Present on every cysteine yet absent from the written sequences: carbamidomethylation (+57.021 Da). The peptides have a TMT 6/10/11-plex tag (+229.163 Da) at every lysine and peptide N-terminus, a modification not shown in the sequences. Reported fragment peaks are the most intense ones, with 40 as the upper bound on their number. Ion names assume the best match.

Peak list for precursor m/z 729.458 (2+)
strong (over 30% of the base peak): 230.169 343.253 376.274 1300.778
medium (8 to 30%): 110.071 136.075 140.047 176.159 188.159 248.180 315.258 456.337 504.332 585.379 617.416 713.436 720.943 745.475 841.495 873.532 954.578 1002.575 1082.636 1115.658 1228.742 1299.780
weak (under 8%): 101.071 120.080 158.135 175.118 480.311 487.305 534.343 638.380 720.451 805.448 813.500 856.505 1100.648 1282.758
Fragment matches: 230.17 (intact tag), 343.25 (b(1)), 376.27 (y(1)), 504.33 (y(2)), 585.38 (b(3)), 841.50 (b(5)), 315.26 (a(1)), 456.34 (b(2)), 1115.66 (y(7)), 617.42 (y(3)), 954.58 (b(6)), 720.94 (prec-NH3 2+), 1002.58 (y(6)), 713.44 (b(4)), 873.53 (y(5)), 1082.64 (b(7)), 745.48 (y(4)), 720.45 (prec-H2O 2+), 101.07 (immonium Q), 856.51 (y(5)-NH3), 813.50 (a(5)), 487.31 (y(2)-NH3)
ID: LLEQQLQK, probability 0.99
Modifications: only the fixed ones | Share of listed intensity explained: 67% | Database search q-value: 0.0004 | From protein: PDZ domain-containing protein (NEMVEDRAFT_v1g239945, A7RQC8) | Residues: 461-468 | Species: Nematostella vectensis | Stretches of unproven order: none

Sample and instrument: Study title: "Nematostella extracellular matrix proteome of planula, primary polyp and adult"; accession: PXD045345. This one is from Nematostella vectensis. The proteins underwent trypsin digestion. Run on Q Exactive.